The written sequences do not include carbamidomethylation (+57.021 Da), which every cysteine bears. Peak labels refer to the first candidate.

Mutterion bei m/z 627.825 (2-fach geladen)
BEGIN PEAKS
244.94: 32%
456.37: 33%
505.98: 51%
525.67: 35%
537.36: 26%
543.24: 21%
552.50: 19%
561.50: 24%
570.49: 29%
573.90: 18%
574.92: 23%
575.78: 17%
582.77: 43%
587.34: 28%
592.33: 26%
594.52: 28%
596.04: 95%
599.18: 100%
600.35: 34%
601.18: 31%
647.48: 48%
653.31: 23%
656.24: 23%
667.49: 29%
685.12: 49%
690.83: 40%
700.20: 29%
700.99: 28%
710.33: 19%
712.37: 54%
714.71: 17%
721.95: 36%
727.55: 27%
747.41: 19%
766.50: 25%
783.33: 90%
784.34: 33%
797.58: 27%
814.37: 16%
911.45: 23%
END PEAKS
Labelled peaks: 599.18 is y5, 712.37 is y6 +I, 783.33 is y7 +A, 911.45 is y8 +K, 456.37 is y8²⁺, 505.98 is y9²⁺ +V, 570.49 is y10²⁺ +E, 244.94 is b2 +DE, 543.24 is b5 +VKA, 656.24 is b6 +I, 600.35 is y5 M+1, 784.34 is y7 M+1
Proposed peptide: DEVKAIFKSAM(+15.99)
Probability: 99%
Could also be: none
PTMs: oxidation on M11 | Molecular formula: C55H91N13O18S | Matched intensity: 38% | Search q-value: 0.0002 | Observed mass: 1253.635 Da | Residues the ladder does not order: F7-M11

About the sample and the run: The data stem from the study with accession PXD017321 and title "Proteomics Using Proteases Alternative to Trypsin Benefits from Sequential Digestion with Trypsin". Taxonomy: Schizosaccharomyces pombe OY26. Data were collected with CID fragmentation on LTQ Orbitrap Elite. Low-resolution MS/MS; allow 0.5 m/z on fragment masses.